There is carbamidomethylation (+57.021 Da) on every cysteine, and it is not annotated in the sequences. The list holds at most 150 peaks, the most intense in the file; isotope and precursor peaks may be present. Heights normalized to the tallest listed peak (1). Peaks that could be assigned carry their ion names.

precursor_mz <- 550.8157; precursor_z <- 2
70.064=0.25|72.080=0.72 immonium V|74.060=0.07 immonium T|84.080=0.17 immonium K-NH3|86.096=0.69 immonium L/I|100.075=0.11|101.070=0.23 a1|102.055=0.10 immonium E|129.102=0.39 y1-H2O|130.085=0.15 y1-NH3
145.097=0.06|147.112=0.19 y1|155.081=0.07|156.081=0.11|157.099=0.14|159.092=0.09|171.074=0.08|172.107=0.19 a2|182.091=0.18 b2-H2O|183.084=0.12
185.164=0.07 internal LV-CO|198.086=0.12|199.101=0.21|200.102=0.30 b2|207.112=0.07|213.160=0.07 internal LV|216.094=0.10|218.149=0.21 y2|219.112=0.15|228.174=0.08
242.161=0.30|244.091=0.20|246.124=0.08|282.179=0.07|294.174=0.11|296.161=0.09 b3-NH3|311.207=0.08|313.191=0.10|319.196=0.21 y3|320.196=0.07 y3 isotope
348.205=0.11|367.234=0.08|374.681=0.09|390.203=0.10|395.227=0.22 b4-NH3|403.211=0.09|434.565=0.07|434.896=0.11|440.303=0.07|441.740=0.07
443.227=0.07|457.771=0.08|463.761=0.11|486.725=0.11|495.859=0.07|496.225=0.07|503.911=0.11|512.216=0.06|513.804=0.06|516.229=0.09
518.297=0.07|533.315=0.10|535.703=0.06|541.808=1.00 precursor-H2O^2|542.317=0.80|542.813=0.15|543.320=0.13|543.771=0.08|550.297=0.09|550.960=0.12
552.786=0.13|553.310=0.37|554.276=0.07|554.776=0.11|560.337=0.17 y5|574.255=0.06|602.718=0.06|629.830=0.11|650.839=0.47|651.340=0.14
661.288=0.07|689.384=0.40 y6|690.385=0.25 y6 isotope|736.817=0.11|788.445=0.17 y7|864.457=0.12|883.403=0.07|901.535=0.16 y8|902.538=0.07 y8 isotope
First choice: QALVEQLTAK, 99%
PTMs: none
Monoisotopic mass: 1099.6237 Da
Error: -6.2 ppm
Source protein: Histidinol-phosphate aminotransferase (hisC, A0ABR6V4J3)
Position in protein: 274-283
Taxon: Pseudomonas taiwanensis
Neutral mass: 1099.617 Da
Order not fixed by the main ion series: Q1-A2, Q6-L7

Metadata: Source species: Pseudomonas taiwanensis. Proteolysis: trypsin. Acquisition was done on 6550 iFunnel Q-TOF LC/MS.